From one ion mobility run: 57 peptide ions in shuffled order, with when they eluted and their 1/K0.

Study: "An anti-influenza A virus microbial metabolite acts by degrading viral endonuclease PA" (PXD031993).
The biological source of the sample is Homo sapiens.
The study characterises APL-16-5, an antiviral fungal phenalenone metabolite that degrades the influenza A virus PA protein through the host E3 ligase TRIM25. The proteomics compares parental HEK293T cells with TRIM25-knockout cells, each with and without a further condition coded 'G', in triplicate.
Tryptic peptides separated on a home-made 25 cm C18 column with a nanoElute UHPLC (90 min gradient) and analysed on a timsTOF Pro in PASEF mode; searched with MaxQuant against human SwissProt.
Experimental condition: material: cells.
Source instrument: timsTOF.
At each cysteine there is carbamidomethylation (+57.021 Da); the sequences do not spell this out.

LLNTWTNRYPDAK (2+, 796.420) RT 32.2 min; 1/K0 = 1.092
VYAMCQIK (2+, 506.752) RT 24.1 min; 1/K0 = 0.848
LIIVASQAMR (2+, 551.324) RT 41.0 min; 1/K0 = 0.890
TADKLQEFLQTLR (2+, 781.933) RT 65.6 min; 1/K0 = 1.073
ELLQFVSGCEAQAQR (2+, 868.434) RT 50.8 min; 1/K0 = 1.090
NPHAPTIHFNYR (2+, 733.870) RT 25.6 min; 1/K0 = 1.029
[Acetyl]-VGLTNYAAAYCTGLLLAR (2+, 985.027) RT 83.2 min; 1/K0 = 1.183
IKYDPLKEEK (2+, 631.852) RT 14.2 min; 1/K0 = 0.966
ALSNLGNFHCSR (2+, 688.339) RT 23.3 min; 1/K0 = 1.011
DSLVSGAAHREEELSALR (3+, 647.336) RT 38.4 min; 1/K0 = 0.930
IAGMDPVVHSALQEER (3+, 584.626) RT 38.7 min; 1/K0 = 0.858
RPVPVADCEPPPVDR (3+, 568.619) RT 22.1 min; 1/K0 = 0.762
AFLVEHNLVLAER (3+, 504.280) RT 48.7 min; 1/K0 = 0.788
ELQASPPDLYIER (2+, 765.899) RT 48.2 min; 1/K0 = 1.041
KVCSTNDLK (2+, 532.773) RT 7.0 min; 1/K0 = 0.880
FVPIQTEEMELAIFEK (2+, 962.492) RT 80.8 min; 1/K0 = 1.173
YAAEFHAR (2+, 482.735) RT 10.6 min; 1/K0 = 0.850
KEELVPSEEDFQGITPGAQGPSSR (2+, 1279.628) RT 46.5 min; 1/K0 = 1.322
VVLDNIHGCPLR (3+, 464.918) RT 31.6 min; 1/K0 = 0.853
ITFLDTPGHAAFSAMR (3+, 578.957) RT 55.5 min; 1/K0 = 0.835
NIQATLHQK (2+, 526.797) RT 9.4 min; 1/K0 = 0.886
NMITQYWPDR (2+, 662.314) RT 53.7 min; 1/K0 = 0.947
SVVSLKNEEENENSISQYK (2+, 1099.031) RT 29.3 min; 1/K0 = 1.277
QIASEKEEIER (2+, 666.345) RT 9.3 min; 1/K0 = 0.980
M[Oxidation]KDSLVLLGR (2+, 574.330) RT 33.3 min; 1/K0 = 0.917
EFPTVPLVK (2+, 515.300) RT 54.4 min; 1/K0 = 0.845
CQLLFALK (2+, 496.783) RT 57.8 min; 1/K0 = 0.872
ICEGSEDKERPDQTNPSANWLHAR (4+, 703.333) RT 24.8 min; 1/K0 = 0.972
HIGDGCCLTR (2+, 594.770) RT 10.7 min; 1/K0 = 0.915
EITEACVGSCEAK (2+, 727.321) RT 15.9 min; 1/K0 = 0.993
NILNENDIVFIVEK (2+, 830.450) RT 75.3 min; 1/K0 = 1.084
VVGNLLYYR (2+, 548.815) RT 45.1 min; 1/K0 = 0.896
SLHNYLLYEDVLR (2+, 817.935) RT 58.2 min; 1/K0 = 1.093
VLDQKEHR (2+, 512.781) RT 5.8 min; 1/K0 = 0.857
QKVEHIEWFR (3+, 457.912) RT 29.3 min; 1/K0 = 0.830
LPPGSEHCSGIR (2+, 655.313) RT 9.2 min; 1/K0 = 0.955
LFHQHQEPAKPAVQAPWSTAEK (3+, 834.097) RT 26.4 min; 1/K0 = 1.014
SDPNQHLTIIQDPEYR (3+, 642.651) RT 36.6 min; 1/K0 = 0.879
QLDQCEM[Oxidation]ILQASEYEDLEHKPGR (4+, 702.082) RT 44.0 min; 1/K0 = 0.937
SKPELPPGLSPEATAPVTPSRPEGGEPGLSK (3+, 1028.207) RT 43.0 min; 1/K0 = 1.040
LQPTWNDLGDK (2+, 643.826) RT 37.9 min; 1/K0 = 0.936
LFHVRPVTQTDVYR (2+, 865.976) RT 30.3 min; 1/K0 = 1.123
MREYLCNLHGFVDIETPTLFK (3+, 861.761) RT 71.2 min; 1/K0 = 1.004
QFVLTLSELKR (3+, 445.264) RT 53.2 min; 1/K0 = 0.772
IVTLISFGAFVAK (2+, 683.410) RT 82.1 min; 1/K0 = 0.996
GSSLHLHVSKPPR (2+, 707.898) RT 9.6 min; 1/K0 = 1.016
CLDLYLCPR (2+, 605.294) RT 50.4 min; 1/K0 = 0.935
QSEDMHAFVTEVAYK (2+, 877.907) RT 43.8 min; 1/K0 = 1.120
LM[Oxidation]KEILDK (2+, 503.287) RT 11.5 min; 1/K0 = 0.864
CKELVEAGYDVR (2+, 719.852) RT 22.9 min; 1/K0 = 1.012
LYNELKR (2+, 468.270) RT 10.4 min; 1/K0 = 0.837
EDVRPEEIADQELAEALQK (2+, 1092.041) RT 62.9 min; 1/K0 = 1.264
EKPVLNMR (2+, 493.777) RT 13.8 min; 1/K0 = 0.863
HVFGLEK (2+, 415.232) RT 17.3 min; 1/K0 = 0.830
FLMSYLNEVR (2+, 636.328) RT 61.1 min; 1/K0 = 0.954
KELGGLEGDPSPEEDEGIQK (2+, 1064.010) RT 26.7 min; 1/K0 = 1.158
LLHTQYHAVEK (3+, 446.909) RT 8.9 min; 1/K0 = 0.775